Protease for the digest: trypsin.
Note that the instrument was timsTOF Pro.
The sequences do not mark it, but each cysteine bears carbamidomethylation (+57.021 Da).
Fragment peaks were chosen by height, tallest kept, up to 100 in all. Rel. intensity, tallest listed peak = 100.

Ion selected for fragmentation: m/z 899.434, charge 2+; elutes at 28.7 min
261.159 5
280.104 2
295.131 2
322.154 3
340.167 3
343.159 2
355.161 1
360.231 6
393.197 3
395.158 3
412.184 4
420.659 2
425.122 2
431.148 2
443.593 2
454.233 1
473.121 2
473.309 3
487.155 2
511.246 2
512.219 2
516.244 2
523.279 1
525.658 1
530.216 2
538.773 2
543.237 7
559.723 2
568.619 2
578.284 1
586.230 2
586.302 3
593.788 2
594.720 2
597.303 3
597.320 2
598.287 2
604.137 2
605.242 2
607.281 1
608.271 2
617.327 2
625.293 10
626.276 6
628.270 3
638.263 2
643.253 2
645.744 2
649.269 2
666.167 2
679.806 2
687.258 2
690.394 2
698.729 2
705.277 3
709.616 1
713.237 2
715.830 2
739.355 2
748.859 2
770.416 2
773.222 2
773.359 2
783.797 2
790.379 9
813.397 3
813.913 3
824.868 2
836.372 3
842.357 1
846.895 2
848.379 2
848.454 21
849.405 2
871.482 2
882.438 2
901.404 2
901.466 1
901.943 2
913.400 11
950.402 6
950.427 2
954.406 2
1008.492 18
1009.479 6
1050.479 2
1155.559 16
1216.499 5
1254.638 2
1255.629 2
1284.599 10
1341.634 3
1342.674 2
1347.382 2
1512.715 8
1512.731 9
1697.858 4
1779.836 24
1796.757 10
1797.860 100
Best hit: unassigned